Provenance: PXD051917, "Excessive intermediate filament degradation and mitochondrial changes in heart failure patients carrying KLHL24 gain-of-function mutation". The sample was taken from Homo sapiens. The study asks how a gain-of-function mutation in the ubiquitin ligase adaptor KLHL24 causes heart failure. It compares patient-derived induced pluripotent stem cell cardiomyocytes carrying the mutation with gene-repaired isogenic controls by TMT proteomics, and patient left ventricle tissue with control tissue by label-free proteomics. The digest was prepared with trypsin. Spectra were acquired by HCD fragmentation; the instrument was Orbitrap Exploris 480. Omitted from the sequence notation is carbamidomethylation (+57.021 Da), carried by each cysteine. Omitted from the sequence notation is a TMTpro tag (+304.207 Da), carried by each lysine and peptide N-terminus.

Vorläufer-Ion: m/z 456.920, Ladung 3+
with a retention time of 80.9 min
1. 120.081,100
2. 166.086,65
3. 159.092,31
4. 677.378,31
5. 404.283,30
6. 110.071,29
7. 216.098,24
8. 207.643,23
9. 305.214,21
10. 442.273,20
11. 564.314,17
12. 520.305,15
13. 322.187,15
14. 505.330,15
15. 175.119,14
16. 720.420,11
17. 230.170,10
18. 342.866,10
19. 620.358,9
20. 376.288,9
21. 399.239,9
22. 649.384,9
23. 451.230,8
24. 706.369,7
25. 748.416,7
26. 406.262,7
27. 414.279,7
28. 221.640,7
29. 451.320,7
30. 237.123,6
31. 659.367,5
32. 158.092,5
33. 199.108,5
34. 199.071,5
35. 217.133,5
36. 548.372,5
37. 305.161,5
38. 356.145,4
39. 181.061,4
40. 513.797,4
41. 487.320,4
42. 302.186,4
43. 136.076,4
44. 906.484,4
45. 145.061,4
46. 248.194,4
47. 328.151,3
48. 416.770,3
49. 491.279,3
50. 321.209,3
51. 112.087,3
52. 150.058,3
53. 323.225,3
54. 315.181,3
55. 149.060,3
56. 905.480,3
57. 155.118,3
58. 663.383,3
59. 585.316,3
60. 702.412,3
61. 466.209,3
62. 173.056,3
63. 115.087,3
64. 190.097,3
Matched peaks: 175.119 y1 +R; 322.187 y2 +F; 451.230 y3 +E; 564.314 y4 +I; 663.383 y5 +V; 406.262 b1 +T; 520.305 b2 +N; 706.369 b4 +EG; 158.092 y1-NH3; 305.161 y2-NH3; 112.087 imm(R-NH3); 120.081 imm(F); 305.214 intact tag
Proposed peptide: TNEGVIEFR
Match confidence: confident
Calculated monoisotopic mass: 1367.7370 Da
Share of listed intensity explained: 32%
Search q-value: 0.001
From protein: Serine/arginine-rich splicing factor 6 (SRSF6, Q13247)
Residues: 146-154
Observed mass: 1367.738 Da
Order not shown by the fragments: E3-G4